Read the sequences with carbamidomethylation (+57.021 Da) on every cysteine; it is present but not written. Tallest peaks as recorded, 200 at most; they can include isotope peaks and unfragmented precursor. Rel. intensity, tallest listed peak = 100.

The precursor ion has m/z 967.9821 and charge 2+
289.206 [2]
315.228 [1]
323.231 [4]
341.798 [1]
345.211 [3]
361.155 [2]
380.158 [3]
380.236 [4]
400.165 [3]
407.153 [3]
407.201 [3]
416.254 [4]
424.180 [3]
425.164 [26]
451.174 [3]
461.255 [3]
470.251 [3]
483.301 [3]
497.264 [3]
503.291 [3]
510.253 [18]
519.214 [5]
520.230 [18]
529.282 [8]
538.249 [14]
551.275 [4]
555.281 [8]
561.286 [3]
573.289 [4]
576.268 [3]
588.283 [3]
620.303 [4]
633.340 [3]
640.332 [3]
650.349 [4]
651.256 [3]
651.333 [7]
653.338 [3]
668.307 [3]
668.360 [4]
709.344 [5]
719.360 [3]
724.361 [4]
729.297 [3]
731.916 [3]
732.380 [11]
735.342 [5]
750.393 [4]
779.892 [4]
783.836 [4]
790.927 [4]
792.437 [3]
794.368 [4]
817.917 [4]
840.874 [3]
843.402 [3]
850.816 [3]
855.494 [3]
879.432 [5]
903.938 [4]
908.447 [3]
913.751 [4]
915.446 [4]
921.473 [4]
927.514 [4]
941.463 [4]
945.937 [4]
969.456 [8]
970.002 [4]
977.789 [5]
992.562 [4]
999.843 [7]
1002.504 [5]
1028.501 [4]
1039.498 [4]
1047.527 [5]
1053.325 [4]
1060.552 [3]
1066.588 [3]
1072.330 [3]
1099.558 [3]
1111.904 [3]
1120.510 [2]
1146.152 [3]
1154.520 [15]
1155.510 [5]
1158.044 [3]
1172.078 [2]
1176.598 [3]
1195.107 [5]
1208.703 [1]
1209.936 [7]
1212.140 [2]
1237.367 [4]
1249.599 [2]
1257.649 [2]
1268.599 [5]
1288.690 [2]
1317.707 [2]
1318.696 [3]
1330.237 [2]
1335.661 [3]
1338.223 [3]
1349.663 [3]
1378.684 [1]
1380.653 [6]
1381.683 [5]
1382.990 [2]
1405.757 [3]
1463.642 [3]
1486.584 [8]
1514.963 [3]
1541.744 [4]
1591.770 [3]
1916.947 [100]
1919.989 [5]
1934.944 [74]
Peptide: QPTDIILDCFLVTEDR, high
PTMs: only the fixed ones | Molecular formula: C84H135N21O29S | Backbone bonds with an ion: 7 of 15 | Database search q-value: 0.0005 | Measured neutral mass: 1933.950 Da | Residues whose order the peaks leave open: P2-I5, C9-F10, L11-V12, T13-R16
Explained peaks: b4-H2O = 424.180, b4-NH3 = 425.164, y4 = 520.230, b5-NH3 = 538.249, b5 = 555.281, b6-H2O = 650.349, b6-NH3 = 651.333, b6 = 668.360, y6 = 732.380, b8-NH3 = 879.432, y15++ = 903.938, y8 = 1039.498, y9 = 1154.520, y10-H2O = 1249.599, y11 = 1380.653, y13-NH3 = 1591.770, prec = 1934.944

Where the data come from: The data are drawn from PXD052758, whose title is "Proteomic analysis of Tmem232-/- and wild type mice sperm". Derived from Mus musculus. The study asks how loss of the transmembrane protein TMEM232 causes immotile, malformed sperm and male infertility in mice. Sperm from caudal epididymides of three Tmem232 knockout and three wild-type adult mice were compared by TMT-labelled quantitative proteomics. Sample details: material: sperm from caudal epididymis; time: 8 weeks old; multiplexed genotypes: Tmem232 knockout and wild type. Digestion protease: trypsin. Acquired on timsTOF Pro. Charge deconvolution was applied to those fragments whose charge was readable.